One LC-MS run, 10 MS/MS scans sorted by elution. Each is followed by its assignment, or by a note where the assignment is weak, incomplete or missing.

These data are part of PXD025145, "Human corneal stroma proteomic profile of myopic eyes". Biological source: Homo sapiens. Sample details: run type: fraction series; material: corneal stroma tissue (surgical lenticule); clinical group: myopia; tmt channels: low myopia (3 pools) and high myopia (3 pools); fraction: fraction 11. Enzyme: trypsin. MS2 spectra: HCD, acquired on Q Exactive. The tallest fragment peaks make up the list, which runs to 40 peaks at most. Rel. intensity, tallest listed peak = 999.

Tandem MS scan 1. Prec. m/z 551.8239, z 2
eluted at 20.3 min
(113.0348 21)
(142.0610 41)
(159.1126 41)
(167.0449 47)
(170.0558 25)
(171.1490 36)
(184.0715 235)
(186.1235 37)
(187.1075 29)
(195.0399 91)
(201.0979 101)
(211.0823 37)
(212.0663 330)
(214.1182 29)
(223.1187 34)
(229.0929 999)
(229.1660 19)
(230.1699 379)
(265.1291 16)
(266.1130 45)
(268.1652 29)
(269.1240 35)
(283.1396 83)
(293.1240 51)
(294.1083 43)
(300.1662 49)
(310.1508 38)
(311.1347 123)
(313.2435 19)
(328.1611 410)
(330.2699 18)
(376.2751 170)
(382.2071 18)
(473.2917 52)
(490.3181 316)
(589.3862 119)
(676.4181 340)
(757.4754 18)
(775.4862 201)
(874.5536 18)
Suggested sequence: NNVVSVNK[TMT6plex]
Certainty: confident, 99%
Elemental formula: C44[13C]4H84N13[15N]O15; Cleavages seen: 6 of 7; Precursor neutral mass: 1101.633 Da
Peak assignments: int. VS-CO = 159.1126, int. NV-CO = 186.1235, int. VS = 187.1075, a(2) = 201.0979, b(2)-H2O = 211.0823, b(2)-NH3 = 212.0663, int. NV = 214.1182, b(2) = 229.0929, whole tag = 230.1699, a(3) = 300.1662, b(3)-H2O = 310.1508, b(3)-NH3 = 311.1347, b(3) = 328.1611, y(1) = 376.2751, y(2)-NH3 = 473.2917, y(2) = 490.3181, y(3) = 589.3862, y(4) = 676.4181, y(5)-H2O = 757.4754, y(5) = 775.4862, y(6) = 874.5536

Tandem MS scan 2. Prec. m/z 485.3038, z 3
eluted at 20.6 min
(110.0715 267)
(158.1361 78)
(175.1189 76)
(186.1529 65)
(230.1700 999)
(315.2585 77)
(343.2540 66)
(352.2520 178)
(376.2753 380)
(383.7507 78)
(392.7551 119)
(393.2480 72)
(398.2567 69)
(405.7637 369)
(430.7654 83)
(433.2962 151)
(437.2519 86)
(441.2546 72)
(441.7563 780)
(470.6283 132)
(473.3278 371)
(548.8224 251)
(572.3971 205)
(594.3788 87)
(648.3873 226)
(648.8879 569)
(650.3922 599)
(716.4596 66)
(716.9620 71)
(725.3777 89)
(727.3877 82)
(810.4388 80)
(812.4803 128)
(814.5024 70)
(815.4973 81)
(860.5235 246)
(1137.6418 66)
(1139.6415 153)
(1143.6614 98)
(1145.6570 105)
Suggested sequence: [TMT6plex]-K[TMT6plex]GTDVPK[TMT6plex] + a sodium ion in place of a proton (+21.982 Da) (site open)
Certainty: probable, 90%
Precursor neutral mass: 1452.890 Da
Peak assignments: whole tag = 230.1700, y(1) = 376.2753, b(4)^2 = 441.7563, y(2) = 473.3278, y(3) = 572.3971

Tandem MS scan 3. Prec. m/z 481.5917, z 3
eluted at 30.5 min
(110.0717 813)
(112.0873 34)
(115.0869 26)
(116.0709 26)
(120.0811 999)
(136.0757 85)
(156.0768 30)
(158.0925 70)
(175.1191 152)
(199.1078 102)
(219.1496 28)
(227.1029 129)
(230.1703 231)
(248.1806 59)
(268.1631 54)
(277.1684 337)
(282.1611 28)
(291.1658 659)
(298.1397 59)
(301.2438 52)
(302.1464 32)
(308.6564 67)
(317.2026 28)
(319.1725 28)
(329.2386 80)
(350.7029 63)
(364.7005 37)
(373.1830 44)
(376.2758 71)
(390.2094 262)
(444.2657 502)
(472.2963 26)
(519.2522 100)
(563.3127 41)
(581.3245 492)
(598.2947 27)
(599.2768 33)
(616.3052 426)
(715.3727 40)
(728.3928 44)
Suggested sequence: [TMT6plex]-VN[Deamidated]HFVPEAGSR
Certainty: confident, 99%
Elemental formula: C61[13C]4H100N17[15N]O19; Cleavages seen: 9 of 10; Precursor neutral mass: 1441.753 Da
Peak assignments: H immonium = 110.0717, R-NH3 immonium = 112.0873, F immonium = 120.0811, y(1)-NH3 = 158.0925, y(1) = 175.1191, int. PE-CO = 199.1078, int. PE = 227.1029, whole tag = 230.1703, b(3)-H2O^2 = 282.1611, b(3)^2 = 291.1658, int. PEA = 298.1397, a(1) = 301.2438, y(3)-NH3 = 302.1464, y(6)^2 = 308.6564, y(3) = 319.1725, b(1) = 329.2386, b(4)^2 = 364.7005, y(4)-NH3 = 373.1830, y(4) = 390.2094, b(2) = 444.2657, y(5) = 519.2522, b(3)-H2O = 563.3127, b(3) = 581.3245, y(6)-H2O = 598.2947, y(6)-NH3 = 599.2768, y(6) = 616.3052, y(7) = 715.3727, b(4) = 728.3928

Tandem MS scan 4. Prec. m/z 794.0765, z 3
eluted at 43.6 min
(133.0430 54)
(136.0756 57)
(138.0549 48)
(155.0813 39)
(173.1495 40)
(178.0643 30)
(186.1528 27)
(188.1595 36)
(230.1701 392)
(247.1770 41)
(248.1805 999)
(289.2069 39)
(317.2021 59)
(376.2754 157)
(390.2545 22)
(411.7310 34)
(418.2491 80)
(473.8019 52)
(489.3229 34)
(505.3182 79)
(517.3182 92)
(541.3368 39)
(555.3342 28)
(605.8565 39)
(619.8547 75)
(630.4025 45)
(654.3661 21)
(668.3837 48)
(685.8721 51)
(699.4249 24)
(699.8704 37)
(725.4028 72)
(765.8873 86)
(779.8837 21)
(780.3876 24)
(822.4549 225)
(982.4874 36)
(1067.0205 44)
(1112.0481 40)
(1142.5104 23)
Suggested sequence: [TMT6plex]-SFRWLH[Oxidation]NEDQM[Oxidation]AVEK[TMT6plex]
Certainty: unlikely, 30%
Competing matches: anything else (likely, 70%)
Precursor neutral mass: 2379.208 Da
Peak assignments: whole tag = 230.1701, a(1) = 289.2069, b(1) = 317.2021, y(1) = 376.2754, y(5)^2 = 411.7310, y(2) = 505.3182, b(10)^2 = 779.8837, b(10)^2 M+1 = 780.3876, y(5) = 822.4549

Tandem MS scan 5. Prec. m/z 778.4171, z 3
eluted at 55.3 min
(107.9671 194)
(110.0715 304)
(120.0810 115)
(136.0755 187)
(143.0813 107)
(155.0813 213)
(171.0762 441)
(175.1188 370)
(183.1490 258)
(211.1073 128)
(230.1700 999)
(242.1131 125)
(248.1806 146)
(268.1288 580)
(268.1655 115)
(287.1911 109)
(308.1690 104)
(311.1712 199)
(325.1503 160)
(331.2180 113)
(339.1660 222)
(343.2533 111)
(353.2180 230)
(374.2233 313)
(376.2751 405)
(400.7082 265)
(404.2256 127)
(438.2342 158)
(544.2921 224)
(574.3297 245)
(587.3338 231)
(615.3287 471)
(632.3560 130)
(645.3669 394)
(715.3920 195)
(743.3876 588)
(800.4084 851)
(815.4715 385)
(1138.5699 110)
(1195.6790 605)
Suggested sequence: [TMT6plex]-GSP[Oxidation]GAQGPP[Oxidation]GAP[Oxidation]GPLGIAGITGAR
Certainty: likely, 65%
Competing matches: anything else (unlikely, 35%)
Precursor neutral mass: 2332.229 Da
Peak assignments: int. P[Oxidation]G-CO = 143.0813, int. GP = 155.0813, int. P[Oxidation]G = 171.0762, y(1) = 175.1188, int. PP[Oxidation] = 211.1073, whole tag = 230.1700, int. P[Oxidation]GA = 242.1131, int. GPP[Oxidation] = 268.1288, int. GPL = 268.1655, b(1) = 287.1911, int. GPP[Oxidation]G = 325.1503, int. PP[Oxidation]GA = 339.1660, b(2) = 374.2233, y(4) = 404.2256, int. P[Oxidation]GPLG = 438.2342, b(4) = 544.2921, y(6) = 574.3297, a(5) = 587.3338, b(5) = 615.3287, y(7) = 645.3669, a(6) = 715.3920, b(6) = 743.3876, b(7) = 800.4084, y(9) = 815.4715, b(11) = 1138.5699, y(13) = 1195.6790

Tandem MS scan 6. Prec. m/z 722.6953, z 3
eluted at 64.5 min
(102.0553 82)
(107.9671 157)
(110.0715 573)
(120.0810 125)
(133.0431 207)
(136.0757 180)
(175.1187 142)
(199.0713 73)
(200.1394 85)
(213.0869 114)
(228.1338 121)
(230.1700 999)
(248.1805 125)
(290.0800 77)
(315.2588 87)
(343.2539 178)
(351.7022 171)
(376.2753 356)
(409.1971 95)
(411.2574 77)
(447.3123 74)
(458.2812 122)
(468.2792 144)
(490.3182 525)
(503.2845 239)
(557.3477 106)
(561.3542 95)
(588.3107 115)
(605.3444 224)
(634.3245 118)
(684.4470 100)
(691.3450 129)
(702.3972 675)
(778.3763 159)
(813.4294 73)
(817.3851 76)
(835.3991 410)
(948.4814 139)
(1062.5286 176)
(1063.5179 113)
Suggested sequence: [TMT6plex]-LC[Carbamidomethyl]MGSGLNLC[Carbamidomethyl]EPN[Deamidated]NK[TMT6plex]
Certainty: confident, 98%
Elemental formula: C84[13C]8H154N22[15N]2O29S3; Cleavages seen: 12 of 14; Precursor neutral mass: 2165.064 Da
Peak assignments: E immonium = 102.0553, C(cam) immonium = 133.0431, int. LN-CO = 200.1394, int. PN[Deamidated] = 213.0869, int. LN = 228.1338, whole tag = 230.1700, int. C[Carbamidomethyl]E = 290.0800, a(1) = 315.2588, b(1) = 343.2539, y(4)^2 = 351.7022, y(1) = 376.2753, y(2) = 490.3182, b(2) = 503.2845, y(3) = 605.3444, b(3) = 634.3245, b(4) = 691.3450, y(4) = 702.3972, b(5) = 778.3763, y(5)-H2O = 813.4294, b(6)-H2O = 817.3851, b(6) = 835.3991, b(7) = 948.4814, b(8) = 1062.5286

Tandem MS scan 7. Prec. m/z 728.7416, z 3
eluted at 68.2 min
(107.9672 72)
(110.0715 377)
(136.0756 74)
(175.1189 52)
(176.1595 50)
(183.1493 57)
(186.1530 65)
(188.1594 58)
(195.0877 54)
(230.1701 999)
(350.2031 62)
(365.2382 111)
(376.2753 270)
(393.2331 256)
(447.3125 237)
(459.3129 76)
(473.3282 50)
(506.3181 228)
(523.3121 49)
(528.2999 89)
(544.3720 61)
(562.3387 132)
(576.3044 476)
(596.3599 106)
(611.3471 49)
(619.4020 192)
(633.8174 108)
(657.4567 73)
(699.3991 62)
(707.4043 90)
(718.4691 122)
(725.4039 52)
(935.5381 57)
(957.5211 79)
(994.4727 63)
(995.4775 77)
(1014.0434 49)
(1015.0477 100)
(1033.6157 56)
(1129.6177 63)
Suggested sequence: [TMT6plex]-YLIVVTDGHPLEGYK[TMT6plex], carrying a sodium ion in place of a proton (+21.982 Da) at an undetermined site
Certainty: probable, 90%
Precursor neutral mass: 2183.203 Da
Peak assignments: H immonium = 110.0715, Y immonium = 136.0756, int. GH = 195.0877, whole tag = 230.1701, a(1) = 365.2382, y(1) = 376.2753, b(1) = 393.2331, b(2) = 506.3181, y(3) = 596.3599, b(3) = 619.4020, y(9)^2 = 633.8174, b(4) = 718.4691, y(4) = 725.4039, y(6) = 935.5381, y(8) = 1129.6177

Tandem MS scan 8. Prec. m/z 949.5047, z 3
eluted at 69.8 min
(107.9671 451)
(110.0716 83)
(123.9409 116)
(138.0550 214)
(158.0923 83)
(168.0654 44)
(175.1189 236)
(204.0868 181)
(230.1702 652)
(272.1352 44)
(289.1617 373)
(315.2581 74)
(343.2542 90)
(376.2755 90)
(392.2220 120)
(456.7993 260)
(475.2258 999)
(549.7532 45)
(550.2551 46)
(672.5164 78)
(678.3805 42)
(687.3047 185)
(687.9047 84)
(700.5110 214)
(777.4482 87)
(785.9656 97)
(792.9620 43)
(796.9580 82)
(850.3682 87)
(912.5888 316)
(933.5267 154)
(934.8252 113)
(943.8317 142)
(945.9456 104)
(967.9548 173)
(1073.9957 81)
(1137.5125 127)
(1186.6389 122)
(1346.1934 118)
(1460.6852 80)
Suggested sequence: unidentified
Precursor neutral mass: 2845.492 Da

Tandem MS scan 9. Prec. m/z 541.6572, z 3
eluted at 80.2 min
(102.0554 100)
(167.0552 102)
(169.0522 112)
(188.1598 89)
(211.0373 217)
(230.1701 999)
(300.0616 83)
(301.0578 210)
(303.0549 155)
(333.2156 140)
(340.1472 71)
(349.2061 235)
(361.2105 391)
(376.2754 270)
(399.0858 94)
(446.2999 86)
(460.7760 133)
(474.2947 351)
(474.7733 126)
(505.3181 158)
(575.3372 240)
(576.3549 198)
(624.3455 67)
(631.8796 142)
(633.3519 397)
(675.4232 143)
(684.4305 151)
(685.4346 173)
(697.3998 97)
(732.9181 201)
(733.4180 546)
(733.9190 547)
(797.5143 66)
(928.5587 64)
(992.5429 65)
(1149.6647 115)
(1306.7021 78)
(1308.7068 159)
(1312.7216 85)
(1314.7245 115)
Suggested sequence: [TMT6plex]-MLPLLEVAEK[TMT6plex] plus a sodium ion in place of a proton (+21.982 Da), site not determined
Certainty: probable, 90%
Precursor neutral mass: 1621.950 Da
Peak assignments: E immonium = 102.0554, whole tag = 230.1701, a(1) = 333.2156, b(1) = 361.2105, y(1) = 376.2754, a(2) = 446.2999, b(2) = 474.2947, y(2) = 505.3181, y(8)^2 = 575.3372, y(3) = 576.3549, y(9)^2 = 631.8796, y(4) = 675.4232, b(4) = 684.4305, b(5) = 797.5143, y(8) = 1149.6647

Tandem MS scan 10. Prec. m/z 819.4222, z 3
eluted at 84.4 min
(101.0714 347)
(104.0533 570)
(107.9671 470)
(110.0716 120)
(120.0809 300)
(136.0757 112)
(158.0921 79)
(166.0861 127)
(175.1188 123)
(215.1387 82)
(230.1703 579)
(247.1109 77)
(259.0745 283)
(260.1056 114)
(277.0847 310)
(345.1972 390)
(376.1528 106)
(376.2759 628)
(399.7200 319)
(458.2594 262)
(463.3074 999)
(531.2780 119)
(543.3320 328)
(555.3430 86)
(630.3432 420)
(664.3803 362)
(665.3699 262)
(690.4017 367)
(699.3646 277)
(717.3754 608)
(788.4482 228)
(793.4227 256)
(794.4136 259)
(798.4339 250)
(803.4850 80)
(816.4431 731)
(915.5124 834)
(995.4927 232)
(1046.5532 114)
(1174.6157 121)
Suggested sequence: [TMT6plex]-DWVSVVMQVM[Oxidation]ELESNSK[TMT6plex] at M+1
Certainty: possible, 55%
Competing matches: [TMT6plex]-DWVSVVMQVM[Oxidation]ELESN[Deamidated]SK[TMT6plex] (unlikely, 25%); anything else (unlikely, 20%)
The 1 Da shift has two readings: isotope or deamidation.
Precursor neutral mass: 2455.245 Da (M+1 peak)
Peak assignments for the leading candidate: Q immonium = 101.0714, M immonium = 104.0533, whole tag = 230.1703, int. VM[Oxidation] = 247.1109, int. M[Oxidation]E-H2O = 259.0745, int. MQ = 260.1056, int. M[Oxidation]E = 277.0847, b(1) = 345.1972, int. VM[Oxidation]E = 376.1528, y(1) = 376.2759, y(2) = 463.3074, b(2) = 531.2780, b(3) = 630.3432, y(4) = 664.3803, b(4)-H2O = 699.3646, b(4) = 717.3754, a(5) = 788.4482, y(5) = 793.4227, b(5)-H2O = 798.4339, b(5) = 816.4431, b(6) = 915.5124, b(7) = 1046.5532, b(8) = 1174.6157